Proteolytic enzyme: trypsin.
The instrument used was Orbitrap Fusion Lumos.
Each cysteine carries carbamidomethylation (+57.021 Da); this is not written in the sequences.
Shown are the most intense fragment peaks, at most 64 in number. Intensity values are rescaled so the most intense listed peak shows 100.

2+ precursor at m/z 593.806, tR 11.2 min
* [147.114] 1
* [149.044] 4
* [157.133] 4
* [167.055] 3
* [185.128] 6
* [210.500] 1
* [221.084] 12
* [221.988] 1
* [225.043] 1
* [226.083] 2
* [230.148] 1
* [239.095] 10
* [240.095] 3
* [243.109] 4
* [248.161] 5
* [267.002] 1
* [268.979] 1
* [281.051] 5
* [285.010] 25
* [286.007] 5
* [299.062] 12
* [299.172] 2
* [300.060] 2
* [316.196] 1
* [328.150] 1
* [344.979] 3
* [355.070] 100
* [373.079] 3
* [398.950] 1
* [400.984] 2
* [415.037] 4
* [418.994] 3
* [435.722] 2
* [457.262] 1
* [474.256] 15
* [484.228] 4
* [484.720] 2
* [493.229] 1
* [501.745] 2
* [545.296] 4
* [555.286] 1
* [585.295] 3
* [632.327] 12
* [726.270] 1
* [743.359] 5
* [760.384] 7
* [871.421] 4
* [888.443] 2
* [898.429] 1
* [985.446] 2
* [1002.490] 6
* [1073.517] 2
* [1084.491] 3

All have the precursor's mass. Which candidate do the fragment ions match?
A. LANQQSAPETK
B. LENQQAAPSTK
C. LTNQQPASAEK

A fits best. Ion types: b and y; matched: 13 for A, 3 for B and 3 for C.

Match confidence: firm, 99%
Peak assignments: [(147.114, "y1"), (157.133, "a2"), (185.128, "b2"), (230.148, "y2-H2O"), (248.161, "y2"), (299.172, "b3"), (328.150, "int PET"), (435.722, "y8-H2O++"), (474.256, "y4"), (493.229, "y9-NH3++"), (501.745, "y9++"), (545.296, "y5"), (555.286, "b5"), (585.295, "precursor-NH3++"), (632.327, "y6"), (743.359, "y7-NH3"), (760.384, "y7"), (871.421, "y8-NH3"), (888.443, "y8"), (1002.490, "y9"), (1073.517, "y10")]